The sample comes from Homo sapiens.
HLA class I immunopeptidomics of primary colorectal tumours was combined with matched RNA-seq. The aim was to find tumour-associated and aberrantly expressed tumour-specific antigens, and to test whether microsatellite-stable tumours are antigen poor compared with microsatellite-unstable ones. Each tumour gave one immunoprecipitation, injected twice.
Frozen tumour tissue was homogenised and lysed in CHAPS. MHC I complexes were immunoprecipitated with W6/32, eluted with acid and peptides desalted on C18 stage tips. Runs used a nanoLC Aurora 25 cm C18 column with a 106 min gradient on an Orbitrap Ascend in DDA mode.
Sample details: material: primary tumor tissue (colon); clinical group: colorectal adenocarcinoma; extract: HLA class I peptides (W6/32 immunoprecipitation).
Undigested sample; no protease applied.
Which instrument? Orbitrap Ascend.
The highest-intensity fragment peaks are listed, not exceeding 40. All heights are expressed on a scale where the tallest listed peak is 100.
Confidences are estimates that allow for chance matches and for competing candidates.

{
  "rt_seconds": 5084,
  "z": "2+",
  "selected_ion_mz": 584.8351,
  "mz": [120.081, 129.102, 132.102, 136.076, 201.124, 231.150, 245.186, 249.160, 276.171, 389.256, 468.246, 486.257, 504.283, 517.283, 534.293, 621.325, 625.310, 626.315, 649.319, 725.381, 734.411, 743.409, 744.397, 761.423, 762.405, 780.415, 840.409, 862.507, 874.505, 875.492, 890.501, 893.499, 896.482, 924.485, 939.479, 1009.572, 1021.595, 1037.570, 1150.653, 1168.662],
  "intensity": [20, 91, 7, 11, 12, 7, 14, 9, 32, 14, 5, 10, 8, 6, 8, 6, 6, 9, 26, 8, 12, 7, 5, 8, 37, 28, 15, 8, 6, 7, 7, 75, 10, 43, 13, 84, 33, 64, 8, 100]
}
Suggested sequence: FKIDKEYLL
Estimated probability: 99%
Also possible: none
Modified residues: none | Elemental formula: C57H89N11O15 | Monoisotopic mass: 1167.6540 Da | Precursor mass error: +1.4 ppm | Bond coverage: 7 of 8 | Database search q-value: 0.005 | Protein match: Diamine acetyltransferase 1 (SAT1, P21673) | Location: 157-165 | Precursor neutral mass: 1167.656 Da
Marked peaks: p (1168.66), a8 (1009.57), y7 (893.50), b8 (1037.57), b7 (924.49), y6-H2O (762.41), y8 (1021.60), b2 (276.17), y6 (780.42), immonium F (120.08), y2 (245.19), b3 (389.26), immonium Y (136.08), int. IDKE (486.26), int. KEYL (534.29), b6 (761.42), b4 (504.28), y1 (132.10), y7-H2O (875.49), b6-H2O (743.41), b6-NH3 (744.40)